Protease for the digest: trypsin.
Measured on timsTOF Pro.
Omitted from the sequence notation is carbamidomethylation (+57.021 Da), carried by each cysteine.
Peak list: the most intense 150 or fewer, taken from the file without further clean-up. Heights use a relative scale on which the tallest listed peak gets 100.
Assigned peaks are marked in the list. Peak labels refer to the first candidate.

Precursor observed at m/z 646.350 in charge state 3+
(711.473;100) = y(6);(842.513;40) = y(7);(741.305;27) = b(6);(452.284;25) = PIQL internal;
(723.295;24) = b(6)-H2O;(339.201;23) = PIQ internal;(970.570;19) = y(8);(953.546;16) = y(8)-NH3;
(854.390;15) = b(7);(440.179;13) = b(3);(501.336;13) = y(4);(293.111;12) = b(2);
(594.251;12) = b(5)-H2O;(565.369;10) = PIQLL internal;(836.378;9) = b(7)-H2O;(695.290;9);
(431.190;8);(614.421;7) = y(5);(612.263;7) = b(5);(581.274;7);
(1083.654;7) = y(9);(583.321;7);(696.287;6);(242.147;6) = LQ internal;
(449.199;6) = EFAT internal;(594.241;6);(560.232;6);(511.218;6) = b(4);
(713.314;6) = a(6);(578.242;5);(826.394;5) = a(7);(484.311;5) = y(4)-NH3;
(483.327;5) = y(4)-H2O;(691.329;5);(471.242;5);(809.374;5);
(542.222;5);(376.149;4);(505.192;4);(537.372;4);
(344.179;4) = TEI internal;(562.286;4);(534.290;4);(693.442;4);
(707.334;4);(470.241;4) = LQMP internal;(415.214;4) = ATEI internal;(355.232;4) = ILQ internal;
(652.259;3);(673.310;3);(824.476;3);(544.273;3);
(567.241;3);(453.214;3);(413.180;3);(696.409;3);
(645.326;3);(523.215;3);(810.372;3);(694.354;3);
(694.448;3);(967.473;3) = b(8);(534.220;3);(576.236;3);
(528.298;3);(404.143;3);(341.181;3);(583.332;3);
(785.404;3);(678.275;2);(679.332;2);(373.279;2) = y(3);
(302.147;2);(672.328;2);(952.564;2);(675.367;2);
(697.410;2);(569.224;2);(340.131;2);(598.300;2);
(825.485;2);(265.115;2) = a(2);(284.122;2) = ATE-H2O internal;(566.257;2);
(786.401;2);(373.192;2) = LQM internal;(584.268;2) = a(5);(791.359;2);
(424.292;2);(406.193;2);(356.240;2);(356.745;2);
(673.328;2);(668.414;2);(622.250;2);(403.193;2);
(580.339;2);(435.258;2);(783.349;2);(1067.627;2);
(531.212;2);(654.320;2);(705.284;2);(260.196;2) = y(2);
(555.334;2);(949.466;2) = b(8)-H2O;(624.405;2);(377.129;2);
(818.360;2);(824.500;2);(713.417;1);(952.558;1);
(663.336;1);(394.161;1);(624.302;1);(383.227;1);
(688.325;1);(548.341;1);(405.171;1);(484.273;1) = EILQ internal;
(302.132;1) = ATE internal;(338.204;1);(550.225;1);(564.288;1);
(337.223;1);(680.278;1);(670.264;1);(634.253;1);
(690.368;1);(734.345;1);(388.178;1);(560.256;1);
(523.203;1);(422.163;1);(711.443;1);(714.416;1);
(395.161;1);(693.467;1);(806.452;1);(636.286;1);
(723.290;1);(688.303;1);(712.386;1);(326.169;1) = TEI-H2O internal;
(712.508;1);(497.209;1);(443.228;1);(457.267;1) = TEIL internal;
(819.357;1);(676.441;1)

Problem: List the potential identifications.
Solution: YEFATEILQMPIQLLK, high, 99%